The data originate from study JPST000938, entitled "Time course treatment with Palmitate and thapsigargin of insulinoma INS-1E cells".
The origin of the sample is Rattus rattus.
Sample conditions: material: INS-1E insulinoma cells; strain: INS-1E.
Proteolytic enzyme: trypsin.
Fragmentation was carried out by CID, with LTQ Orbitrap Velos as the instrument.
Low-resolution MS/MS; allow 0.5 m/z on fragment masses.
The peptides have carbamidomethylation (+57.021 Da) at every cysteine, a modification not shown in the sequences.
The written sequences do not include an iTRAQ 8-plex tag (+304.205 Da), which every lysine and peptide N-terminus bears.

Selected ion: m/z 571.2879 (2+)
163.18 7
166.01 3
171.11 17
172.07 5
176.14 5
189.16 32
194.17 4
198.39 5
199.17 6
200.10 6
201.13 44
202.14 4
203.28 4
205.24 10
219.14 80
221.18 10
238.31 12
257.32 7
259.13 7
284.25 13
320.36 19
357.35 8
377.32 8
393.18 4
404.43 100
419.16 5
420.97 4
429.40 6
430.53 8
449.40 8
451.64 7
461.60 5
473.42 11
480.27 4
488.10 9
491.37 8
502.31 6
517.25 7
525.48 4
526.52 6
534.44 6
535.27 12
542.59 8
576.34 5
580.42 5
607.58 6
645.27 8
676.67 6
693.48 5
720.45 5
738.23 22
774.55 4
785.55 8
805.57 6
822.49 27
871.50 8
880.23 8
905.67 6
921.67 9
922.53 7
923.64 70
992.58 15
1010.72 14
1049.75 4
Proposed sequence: VCEETSL (0.95)
Molecular formula: C40[13C]7H80N11[15N]O18S
Mass error: -2.4 ppm
Matched intensity: 44%
Backbone bonds with an ion: 5 of 6
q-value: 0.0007
Protein match: ubiquitinyl hydrolase 1 (Otulin, B0BMY6)
Peak labels: 219.14 [y2], 320.36 [y3], 404.43 [b1], 449.40 [y4], 693.48 [b3], 720.45 [y6-H2O], 822.49 [b4], 905.67 [b5-H2O], 923.64 [b5], 992.58 [b6-H2O], 1010.72 [b6]